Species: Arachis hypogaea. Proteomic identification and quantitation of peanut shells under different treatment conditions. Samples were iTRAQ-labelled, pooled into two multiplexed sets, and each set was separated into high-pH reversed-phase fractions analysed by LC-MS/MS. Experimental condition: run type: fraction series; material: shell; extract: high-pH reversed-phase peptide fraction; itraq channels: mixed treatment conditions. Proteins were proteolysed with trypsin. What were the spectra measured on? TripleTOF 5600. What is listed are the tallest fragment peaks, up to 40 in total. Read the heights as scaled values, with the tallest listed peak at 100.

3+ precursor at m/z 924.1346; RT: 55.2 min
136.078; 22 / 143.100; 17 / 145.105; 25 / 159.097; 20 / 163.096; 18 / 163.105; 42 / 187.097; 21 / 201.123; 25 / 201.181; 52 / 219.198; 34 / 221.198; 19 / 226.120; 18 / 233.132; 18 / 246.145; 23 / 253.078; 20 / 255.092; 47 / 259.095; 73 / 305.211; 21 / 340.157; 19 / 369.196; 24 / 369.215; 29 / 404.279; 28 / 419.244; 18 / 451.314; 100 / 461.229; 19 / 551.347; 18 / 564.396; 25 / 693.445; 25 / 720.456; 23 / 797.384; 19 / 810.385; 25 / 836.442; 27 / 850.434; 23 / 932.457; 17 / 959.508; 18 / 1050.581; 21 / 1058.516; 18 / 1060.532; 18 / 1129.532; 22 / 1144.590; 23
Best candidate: [iTRAQ8plex]-DYDVFNALDVMQNETFLK[iTRAQ8plex], strong, 90%
Elemental formula: C111[13C]14H192N28[15N]2O38S | Theoretical neutral mass: 2769.4145 Da | Error: -11.7 ppm | Intensity explained: 21% | Protein match: Glycylpeptide N-tetradecanoyltransferase (Ahy_A09g046049, A0A445BNR8) | Protein positions: 397-414 | Taxon: Arachis hypogaea | Measured neutral mass: 2769.382 Da | Stretches of unproven order: D1-V4, F5-N6, L8-F16
Interpreted peaks: {"y1 +K[iTRAQ8plex]": 451.314, "y2 +L": 564.396, "b4": 797.384, "b6 +FN": 1058.516, "b7 +A": 1129.532, "immonium Y": 136.078, "cleaved tag": 305.211}